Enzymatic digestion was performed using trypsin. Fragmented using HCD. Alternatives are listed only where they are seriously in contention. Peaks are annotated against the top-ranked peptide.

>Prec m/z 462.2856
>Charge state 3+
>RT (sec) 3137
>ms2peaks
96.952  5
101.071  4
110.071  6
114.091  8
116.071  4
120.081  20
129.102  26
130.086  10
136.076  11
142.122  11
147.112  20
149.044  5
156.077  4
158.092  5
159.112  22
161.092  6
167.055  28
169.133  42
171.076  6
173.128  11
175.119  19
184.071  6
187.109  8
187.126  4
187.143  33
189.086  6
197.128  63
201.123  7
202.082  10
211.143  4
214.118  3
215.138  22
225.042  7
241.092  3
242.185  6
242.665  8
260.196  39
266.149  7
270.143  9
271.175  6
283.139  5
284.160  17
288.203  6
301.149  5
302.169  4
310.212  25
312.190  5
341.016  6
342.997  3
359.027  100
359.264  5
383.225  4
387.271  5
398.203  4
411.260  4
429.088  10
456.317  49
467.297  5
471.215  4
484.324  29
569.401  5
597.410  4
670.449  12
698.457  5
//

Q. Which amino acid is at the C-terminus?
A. Lysine (K).

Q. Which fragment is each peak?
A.
129.102,y1-H2O
130.086,y1-NH3
147.112,y1
187.143,a2
197.128,b2-H2O
215.138,b2
242.185,y2-H2O
260.196,y2
283.139,internal-SVN-H2O
284.160,b3-H2O
301.149,internal-SVN
302.169,b3
310.212,internal-LPV
312.190,internal-TLP
359.264,y3
383.225,b4-H2O
411.260,internal-TLPV
456.317,y4
569.401,y5
670.449,y6

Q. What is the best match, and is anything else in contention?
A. ITSVNSLTLPVLK (99%)

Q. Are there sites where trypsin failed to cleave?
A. None.

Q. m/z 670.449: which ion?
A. m/z 670.449 is labelled y6, which refers to the last 6 residues (TLPVLK), charge 1+.

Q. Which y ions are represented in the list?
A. y1, y2, y3, y4, y5 and y6.